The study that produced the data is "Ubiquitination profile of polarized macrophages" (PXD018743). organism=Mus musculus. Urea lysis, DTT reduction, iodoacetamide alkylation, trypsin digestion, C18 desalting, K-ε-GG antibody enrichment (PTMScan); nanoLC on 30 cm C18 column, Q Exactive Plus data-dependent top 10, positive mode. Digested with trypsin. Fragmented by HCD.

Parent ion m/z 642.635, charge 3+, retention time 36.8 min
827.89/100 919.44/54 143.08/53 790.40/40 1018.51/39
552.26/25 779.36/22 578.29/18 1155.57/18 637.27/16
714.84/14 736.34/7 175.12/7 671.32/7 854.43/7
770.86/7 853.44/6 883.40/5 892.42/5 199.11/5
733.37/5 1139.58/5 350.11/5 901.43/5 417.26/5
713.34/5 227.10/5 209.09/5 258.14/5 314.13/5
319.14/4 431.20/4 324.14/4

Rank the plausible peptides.
AAEPESWHVEGGC(+57.02)VK(+114.04)R
ID confidence: high

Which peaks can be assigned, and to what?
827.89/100 [y13++] 919.44/54 [y7] 143.08/53 [b2] 790.40/40 [y6] 1018.51/39 [y8]
552.26/25 [y13+++] 779.36/22 [y12++] 578.29/18 [y9++] 1155.57/18 [y9] 637.27/16 [int. PESWH]
714.84/14 [y11++] 736.34/7 [int. PESWHV] 175.12/7 [y1] 671.32/7 [y10++] 854.43/7 [n/a]
770.86/7 [n/a] 853.44/6 [n/a] 883.40/5 [y14-H2O++] 892.42/5 [n/a] 199.11/5 [int. EP-CO]
733.37/5 [y5] 1139.58/5 [n/a] 350.11/5 [n/a] 901.43/5 [y7-H2O] 417.26/5 [y2]
713.34/5 [n/a] 227.10/5 [int. EP] 209.09/5 [int. EP-H2O] 258.14/5 [n/a] 314.13/5 [int. PES]
319.14/4 [n/a] 431.20/4 [n/a] 324.14/4 [int. WH]